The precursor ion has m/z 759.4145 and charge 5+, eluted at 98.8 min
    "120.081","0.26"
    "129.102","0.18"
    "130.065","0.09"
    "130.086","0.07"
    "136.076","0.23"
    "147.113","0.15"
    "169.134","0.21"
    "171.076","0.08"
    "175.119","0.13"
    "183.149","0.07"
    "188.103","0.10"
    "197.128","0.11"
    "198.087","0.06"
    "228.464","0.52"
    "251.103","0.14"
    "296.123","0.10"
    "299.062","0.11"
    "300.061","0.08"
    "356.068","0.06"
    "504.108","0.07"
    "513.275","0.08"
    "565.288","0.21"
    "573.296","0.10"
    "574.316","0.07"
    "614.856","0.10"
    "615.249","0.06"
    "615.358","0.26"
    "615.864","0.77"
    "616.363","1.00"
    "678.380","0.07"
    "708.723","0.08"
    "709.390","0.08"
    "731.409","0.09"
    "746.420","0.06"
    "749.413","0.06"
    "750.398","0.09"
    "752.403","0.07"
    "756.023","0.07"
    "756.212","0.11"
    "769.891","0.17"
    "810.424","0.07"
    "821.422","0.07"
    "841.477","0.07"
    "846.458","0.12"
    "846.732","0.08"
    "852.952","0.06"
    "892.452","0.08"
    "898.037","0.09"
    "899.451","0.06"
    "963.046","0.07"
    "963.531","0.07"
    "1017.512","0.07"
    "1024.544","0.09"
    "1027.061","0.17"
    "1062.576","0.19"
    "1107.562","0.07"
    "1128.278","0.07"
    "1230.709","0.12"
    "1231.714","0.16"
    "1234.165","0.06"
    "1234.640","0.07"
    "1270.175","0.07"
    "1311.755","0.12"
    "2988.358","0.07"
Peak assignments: 147.11 = y1, 1311.76 = y11, 841.48 = y14^2, 898.04 = y15^2, 1027.06 = y17^2, 1062.58 = y18^2, 708.72 = y18^3, 746.42 = y19^3, 1234.17 = y21^2, 129.10 = y1-18, 130.09 = y1-17, 198.09 = b2-18, 296.12 = b3-17, 769.89 = b16-18^2, 188.10 = a2, 756.02 = parent-17^5
Leading candidate: QSPVPILHGAAALADDLAEELQNKPLNSEIRELLK
Probability: 60%
Measured neutral mass: 3792.036 Da

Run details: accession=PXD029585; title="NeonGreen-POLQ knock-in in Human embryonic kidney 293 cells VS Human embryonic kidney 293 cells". The sample originates from Homo sapiens. Experimental condition: strain: HEK-293T; material: nuclear extract; extract: mNeonGreen-Trap immunoprecipitation. The digestion used trypsin. MS2 spectra: HCD, acquired on Orbitrap Exploris 480.